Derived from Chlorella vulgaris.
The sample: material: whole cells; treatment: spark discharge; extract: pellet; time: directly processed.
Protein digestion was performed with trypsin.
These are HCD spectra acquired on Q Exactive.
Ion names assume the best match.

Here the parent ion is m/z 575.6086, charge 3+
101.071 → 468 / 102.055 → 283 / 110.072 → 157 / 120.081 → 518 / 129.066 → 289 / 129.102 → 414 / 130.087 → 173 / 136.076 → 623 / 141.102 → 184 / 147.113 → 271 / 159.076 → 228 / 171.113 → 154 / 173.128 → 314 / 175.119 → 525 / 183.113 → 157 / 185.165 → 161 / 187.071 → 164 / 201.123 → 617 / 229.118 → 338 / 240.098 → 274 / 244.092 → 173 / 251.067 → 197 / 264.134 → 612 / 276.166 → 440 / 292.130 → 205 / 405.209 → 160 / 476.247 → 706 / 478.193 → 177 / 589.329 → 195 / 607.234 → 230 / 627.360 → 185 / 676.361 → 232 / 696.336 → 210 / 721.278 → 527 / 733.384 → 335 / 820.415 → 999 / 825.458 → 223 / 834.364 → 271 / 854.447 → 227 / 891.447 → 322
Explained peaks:
ion	m/z
y1 +R	175.119
y2 +T	276.166
y3 +E	405.209
y4 +A	476.247
y5 +L	589.329
y6 +S	676.361
y7 +G	733.384
y8 +S	820.415
y9 +A	891.447
b1 +(+57.02)-A	129.066
b2 +Y	292.130
b4 +GE	478.193
b5 +E	607.234
b6 +N	721.278
b7 +L	834.364
a1	101.071
a2	264.134
internal AS	159.076
internal SL-CO	173.128
internal SL-H2O	183.113
internal GE	187.071
internal SL	201.123
internal EN	244.092
imm. E	102.055
imm. Y	136.076
Peptide call: (+57.02)-AYGEENLASGSLAETR
Reliability: 85%
Lower-ranked matches: none
Elemental formula: C71H113N21O29 | Precursor mass error: +1.5 ppm | Cleavages seen: 14 of 15 | Taxon: Chlorella vulgaris | Neutral mass: 1723.804 Da | Order not shown by the fragments: G3-E4